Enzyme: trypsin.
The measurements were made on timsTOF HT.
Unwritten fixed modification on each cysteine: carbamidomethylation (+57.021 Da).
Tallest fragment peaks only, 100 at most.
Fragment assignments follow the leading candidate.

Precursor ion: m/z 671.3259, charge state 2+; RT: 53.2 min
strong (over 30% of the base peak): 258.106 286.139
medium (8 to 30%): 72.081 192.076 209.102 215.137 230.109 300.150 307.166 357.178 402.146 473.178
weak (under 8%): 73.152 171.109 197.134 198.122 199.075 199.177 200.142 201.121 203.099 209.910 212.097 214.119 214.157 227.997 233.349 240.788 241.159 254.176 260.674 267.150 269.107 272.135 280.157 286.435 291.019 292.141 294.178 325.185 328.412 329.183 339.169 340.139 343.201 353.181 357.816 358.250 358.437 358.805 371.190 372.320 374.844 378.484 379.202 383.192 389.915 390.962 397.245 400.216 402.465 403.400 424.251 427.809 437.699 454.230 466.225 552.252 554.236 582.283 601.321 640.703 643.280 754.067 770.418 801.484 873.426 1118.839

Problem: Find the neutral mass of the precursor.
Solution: The calculation (m/z − 1.00728) × 2 returns 1340.637 Da.

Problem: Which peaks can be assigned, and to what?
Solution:
ion	m/z
immonium V	72.081
b3	286.139
a4	329.183
b4-H2O	339.169
b4	357.178
int(ADAL)	371.190
int(TQAV)	400.216
y3	402.146
y4	473.178
y5-H2O	554.236
y6	643.280
b8	770.418

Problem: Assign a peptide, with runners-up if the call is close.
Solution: VADALTQAVAHMD
Confidence: 98%

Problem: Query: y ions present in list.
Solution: y3, y4 and y6.

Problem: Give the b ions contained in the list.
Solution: b3, b4 and b8.

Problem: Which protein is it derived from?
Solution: Hemoglobin subunit alpha (HBA, P07405, Felis catus), residues 62 to 74 (other genes whose proteins hold it: 2).